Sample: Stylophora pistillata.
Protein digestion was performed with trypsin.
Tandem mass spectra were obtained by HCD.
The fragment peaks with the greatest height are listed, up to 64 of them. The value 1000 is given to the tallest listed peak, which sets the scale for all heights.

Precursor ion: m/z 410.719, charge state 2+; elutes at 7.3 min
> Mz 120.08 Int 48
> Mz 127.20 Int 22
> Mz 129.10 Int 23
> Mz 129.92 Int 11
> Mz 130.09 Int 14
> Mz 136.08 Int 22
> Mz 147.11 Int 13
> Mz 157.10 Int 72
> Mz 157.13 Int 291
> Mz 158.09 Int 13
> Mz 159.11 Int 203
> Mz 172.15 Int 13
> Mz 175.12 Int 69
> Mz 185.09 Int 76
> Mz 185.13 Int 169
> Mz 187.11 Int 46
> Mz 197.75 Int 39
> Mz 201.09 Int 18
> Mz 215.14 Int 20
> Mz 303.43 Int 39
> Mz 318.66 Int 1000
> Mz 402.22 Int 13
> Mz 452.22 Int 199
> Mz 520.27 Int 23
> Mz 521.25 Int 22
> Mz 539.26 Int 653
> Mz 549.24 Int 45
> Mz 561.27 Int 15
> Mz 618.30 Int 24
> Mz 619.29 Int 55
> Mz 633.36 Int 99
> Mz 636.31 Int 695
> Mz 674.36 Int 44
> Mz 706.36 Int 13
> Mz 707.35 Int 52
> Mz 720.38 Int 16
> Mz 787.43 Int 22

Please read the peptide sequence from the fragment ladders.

The precursor at m/z 410.719 with charge 2+ has a neutral mass of 819.423 Da.

y series, reading in from the C-terminus, initial value water plus a proton (19.018):
y1 175.12: +156.10 = R
y3 452.22: +277.10 = possibly N + Y (order not shown)
y4 539.26: +87.04 = S
y5 636.31: +97.05 = P
y6 707.35: +71.04 = A
Subtract the last y ion from the whole peptide (MH+): 113.08 = L/I

Sequence with mass gaps: LAPS{277.10}R. Any L could be I.

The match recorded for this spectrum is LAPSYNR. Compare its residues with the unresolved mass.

Gap 277.10 -> YN (277.106)
The whole peptide comes to 819.424 Da, against 819.423 measured.

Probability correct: 99%
Peaks accounted for: 318.66 -> y5++ | 636.31 -> y5 | 539.26 -> y4 | 157.13 -> a2 | 452.22 -> y3 | 185.13 -> b2 | 185.09 -> internal PS | 157.10 -> internal PS-CO | 175.12 -> y1 | 707.35 -> y6 | 618.30 -> y5-H2O | 136.08 -> imm Y | 158.09 -> y1-NH3